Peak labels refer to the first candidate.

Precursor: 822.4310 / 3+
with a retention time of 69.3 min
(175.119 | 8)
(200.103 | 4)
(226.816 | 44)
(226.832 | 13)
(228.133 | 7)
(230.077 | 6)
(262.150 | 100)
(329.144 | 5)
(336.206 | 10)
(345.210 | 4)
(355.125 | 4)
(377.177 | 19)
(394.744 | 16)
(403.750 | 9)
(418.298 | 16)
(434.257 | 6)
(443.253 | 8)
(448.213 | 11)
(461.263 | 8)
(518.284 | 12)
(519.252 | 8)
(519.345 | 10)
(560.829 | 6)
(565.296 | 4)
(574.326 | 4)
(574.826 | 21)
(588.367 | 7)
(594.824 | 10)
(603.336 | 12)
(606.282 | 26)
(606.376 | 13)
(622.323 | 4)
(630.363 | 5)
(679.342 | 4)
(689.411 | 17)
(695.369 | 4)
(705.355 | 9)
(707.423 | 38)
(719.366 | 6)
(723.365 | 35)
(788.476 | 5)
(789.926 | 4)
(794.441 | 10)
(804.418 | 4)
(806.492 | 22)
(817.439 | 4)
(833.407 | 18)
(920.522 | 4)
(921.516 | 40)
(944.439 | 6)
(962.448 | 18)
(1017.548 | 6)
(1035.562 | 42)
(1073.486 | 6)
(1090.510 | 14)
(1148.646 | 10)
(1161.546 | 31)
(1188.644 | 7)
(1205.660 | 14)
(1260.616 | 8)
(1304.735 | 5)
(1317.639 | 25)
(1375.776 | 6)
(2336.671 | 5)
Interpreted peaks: 175.119 is y1, 200.103 is internal-AQ, 228.133 is internal-NL, 230.077 is internal-DN, 262.150 is y2, 329.144 is internal-VDN, 377.177 is y3, 418.298 is b1, 448.213 is y4, 519.252 is y5, 519.345 is b2, 588.367 is b3-H2O, 606.282 is y6, 606.376 is b3, 689.411 is b4-H2O, 707.423 is b4, 719.366 is y7, 788.476 is b5-H2O, 806.492 is b5, 833.407 is y8, 921.516 is b6, 944.439 is y9-H2O, 962.448 is y9, 1017.548 is b7-H2O, 1035.562 is b7, 1073.486 is y10-NH3, 1090.510 is y10, 1148.646 is b8, 1161.546 is y11, 1188.644 is b9-NH3, 1205.660 is b9, 1260.616 is y12, 1304.735 is b10, 1317.639 is y13, 1375.776 is b11
First choice: (+304.21)-LTSTVDNLGVAQENLSAAN(+0.98)SR
P(correct): 0.99
Lower-ranked matches: -
PTMs: a TMTpro tag on the N-terminus and deamidation on N19
Chemical formula: C96[13C]7H174N28[15N]2O39
Calculated monoisotopic mass: 2464.2730 Da
Share of listed intensity explained: 67%
Bonds covered: 20 of 20
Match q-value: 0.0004
Precursor neutral mass: 2464.271 Da
Residues whose order the peaks leave open: none

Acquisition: The proteins were cleaved with trypsin. Acquisition was done on Orbitrap Fusion Lumos.